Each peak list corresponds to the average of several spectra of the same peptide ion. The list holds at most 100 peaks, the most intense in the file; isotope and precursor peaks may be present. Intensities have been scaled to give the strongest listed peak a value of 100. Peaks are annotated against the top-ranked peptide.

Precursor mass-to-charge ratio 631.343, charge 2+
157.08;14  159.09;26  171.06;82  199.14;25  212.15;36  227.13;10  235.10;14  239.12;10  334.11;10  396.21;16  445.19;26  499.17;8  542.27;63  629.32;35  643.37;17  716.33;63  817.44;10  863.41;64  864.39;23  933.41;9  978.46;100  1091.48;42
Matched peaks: 445.19: y4 | 542.27: y5 | 629.32: y6 | 716.33: y7 | 863.41: y8 | 978.46: y9 | 1091.48: y10 | 171.06: b2 | 817.44: b8 | 864.39: y8+i
Assignment: AVIDFSSPNIAK
Assignment confidence: firm, 99%
Lower-ranked matches: none close
Chemical formula: C57H92N14O18; Bond coverage: 7 of 11; Residues whose order the peaks leave open: A1-V2, N9-K12

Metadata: Sample species: Zea mays. Precursors were fragmented using HCD. Fragment m/z values are accurate only to about 0.5.